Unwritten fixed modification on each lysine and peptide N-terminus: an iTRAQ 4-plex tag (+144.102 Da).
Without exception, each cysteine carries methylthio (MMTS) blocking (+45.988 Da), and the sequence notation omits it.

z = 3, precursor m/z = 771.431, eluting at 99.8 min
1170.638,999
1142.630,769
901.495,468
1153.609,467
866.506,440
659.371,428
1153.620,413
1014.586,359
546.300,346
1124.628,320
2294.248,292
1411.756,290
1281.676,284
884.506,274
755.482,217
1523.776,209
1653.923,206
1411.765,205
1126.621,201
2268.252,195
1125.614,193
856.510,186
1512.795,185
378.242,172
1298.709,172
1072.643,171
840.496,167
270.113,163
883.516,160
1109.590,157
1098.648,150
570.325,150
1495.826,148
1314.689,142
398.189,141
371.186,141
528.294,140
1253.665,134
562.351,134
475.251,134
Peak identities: {"y4": 475.25, "y5 +A": 546.30, "y6 +I": 659.37, "y8 +EL": 901.50, "y9 +L": 1014.59, "y10 +Q": 1142.63, "y12 +GD": 1314.69, "y13 +P": 1411.76, "y14 +T": 1512.80, "b9": 1170.64, "b10 +Q": 1298.71, "b11 +L": 1411.77, "b13 +EL": 1653.92, "y5-H2O": 528.29, "y8-H2O": 883.52, "y10-H2O": 1124.63, "y10-NH3": 1125.61, "b6-NH3": 884.51, "b9-NH3": 1153.62, "b10-NH3": 1281.68, "b12-NH3": 1523.78, "y10-NH3 13C": 1126.62}
Top candidate: FRRPVTPGDQLELIANVSR
Confidence: 90%
Modifications: only the fixed ones
Calculated monoisotopic mass: 2311.2882 Da
Explained intensity: 66%
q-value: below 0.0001
Protein: 3-hydroxyacyl-[acyl-carrier-protein] dehydratase FabZ (fabZ, A0A2W1KIX4)

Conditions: Sample source (organism): Acidithiobacillus ferrooxidans ATCC 53993. Experimental condition: strain: ATCC 53993; material: cells; itraq mix: control (114), adapted to 100 mM CdSO4 (115), 60 min shock in 75 mM CdSO4 (116). Protein cleavage by trypsin. Mass spectrometer used: TripleTOF 5600.